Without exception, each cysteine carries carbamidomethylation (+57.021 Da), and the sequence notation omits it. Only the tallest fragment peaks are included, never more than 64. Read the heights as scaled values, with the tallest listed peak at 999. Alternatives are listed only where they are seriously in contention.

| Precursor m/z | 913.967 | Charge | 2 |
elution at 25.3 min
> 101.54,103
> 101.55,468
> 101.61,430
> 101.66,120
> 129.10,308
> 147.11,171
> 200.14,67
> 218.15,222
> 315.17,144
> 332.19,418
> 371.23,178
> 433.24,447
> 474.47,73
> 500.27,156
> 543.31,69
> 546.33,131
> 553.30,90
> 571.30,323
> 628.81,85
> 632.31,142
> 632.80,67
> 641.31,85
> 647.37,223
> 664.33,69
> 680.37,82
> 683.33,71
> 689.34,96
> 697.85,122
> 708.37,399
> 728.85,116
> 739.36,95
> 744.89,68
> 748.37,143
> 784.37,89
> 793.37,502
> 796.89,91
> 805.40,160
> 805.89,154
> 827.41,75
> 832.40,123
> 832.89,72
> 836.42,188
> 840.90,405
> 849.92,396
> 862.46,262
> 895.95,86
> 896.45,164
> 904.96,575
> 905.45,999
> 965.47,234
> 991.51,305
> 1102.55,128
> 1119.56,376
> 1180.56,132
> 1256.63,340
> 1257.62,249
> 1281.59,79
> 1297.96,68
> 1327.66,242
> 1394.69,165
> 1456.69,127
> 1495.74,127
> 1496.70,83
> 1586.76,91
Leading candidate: KLEEAHQESQTLTNAK 99%
Mods: none
Matched intensity: 78%
Backbone bonds with an ion: 14 of 15
Protein: t-SNARE coiled-coil homology domain-containing protein (AXG93_1160s1150, A0A176VLB9)
Location: 191-206
Protein's organism: Marchantia polymorpha
Stretches of unproven order: S9-Q10
Annotated peaks:
- 905.45: p-NH3^2
- 904.96: p-H2O^2
- 793.37: y14^2
- 433.24: y4
- 332.19: y3
- 708.37: b6
- 849.92: y15^2
- 1119.56: y10
- 1256.63: y11
- 571.30: b5
- 129.10: y1-H2O
- 991.51: y9
- 862.46: y8
- 1327.66: y12
- 965.47: b8
- 647.37: y6
- 218.15: y2
- 836.42: b7
- 371.23: b3
- 147.11: y1
- 1394.69: b12
- 805.40: b14^2
- 500.27: b4
- 315.17: y3-NH3
- 748.37: b13^2
- 632.31: b11-H2O^2
- 1180.56: b10
- 546.33: y5
- 1102.55: y10-NH3
- 1456.69: y13
- 1495.74: b13
- 832.40: b15-NH3^2
- 697.85: b12^2
- 728.85: y13^2
- 739.36: b13-H2O^2
- 796.89: b14-NH3^2
- 553.30: b5-H2O
- 784.37: y14-H2O^2
- 628.81: y11^2
- 641.31: b11^2
- 680.37: a6
- 1281.59: b11
- 543.31: a5
- 664.33: y12^2
- 632.80: b11-NH3^2
- 200.14: y2-H2O

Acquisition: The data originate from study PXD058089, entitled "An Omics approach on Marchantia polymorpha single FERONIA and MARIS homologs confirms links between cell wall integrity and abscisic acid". Species of origin: Marchantia polymorpha. Recorded for this sample: run type: fraction series; material: thallus with rhizoids; pooled conditions: Tak-1, Tak-2, Mpfer-1, Mpmri-1; extract: strong cation exchange fractionation; fraction: SCX fraction 8. The protease here was trypsin. Acquisition: HCD on Q Exactive Plus.